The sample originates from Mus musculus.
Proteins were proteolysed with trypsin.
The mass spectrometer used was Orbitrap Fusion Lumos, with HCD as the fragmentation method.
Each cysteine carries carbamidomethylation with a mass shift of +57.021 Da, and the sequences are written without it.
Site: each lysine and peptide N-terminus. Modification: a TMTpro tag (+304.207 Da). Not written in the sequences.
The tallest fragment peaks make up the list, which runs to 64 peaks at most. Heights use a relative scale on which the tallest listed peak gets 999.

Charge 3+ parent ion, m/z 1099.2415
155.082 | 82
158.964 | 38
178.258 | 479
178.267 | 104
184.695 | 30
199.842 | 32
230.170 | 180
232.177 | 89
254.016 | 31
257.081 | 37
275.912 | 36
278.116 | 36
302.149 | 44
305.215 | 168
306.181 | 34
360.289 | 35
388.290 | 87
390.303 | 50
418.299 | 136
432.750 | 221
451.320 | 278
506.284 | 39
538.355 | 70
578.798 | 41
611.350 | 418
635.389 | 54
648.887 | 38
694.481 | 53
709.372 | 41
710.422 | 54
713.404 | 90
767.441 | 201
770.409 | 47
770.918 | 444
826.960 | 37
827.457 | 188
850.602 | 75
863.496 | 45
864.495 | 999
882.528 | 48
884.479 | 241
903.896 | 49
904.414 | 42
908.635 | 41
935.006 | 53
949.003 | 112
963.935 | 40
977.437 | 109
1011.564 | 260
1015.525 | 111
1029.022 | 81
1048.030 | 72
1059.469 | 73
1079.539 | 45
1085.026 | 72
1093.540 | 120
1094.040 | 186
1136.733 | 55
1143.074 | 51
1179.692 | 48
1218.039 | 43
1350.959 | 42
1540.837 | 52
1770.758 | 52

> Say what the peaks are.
{"451.320": "y(1)", "611.350": "y(2)", "306.181": "y(2) 2+", "710.422": "y(3)", "767.441": "y(4)", "864.495": "y(5)", "432.750": "y(5) 2+", "1011.564": "y(6)", "506.284": "y(6) 2+", "418.299": "b(1)", "850.602": "b(2)", "1136.733": "b(5)", "648.887": "b(6) 2+", "713.404": "b(7) 2+", "1540.837": "b(8)", "770.918": "b(8) 2+", "827.457": "b(9) 2+", "884.479": "b(10) 2+", "949.003": "b(11) 2+", "1029.022": "b(12) 2+", "1093.540": "b(13) 2+", "1143.074": "b(14) 2+", "1085.026": "b(13)-NH3 2+", "390.303": "a(1)", "155.082": "internal PG", "302.149": "internal FPG", "305.215": "cleaved tag", "1094.040": "b(13) 2+ iso1"}

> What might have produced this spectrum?
IKGTQCEDINECEVFPGVCK (0.99)

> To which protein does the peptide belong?
Fibrillin-1 (Fbn1, Q61554), residues 905 to 924.

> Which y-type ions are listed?
y1, y2, y3, y4, y5 and y6.

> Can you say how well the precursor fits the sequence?
m/z calculated: 1099.2362. Resulting error: +4.8 ppm.

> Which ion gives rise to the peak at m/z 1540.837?
m/z 1540.837 is due to b(8), that is, the first 8 residues (IKGTQCED), charge 1+.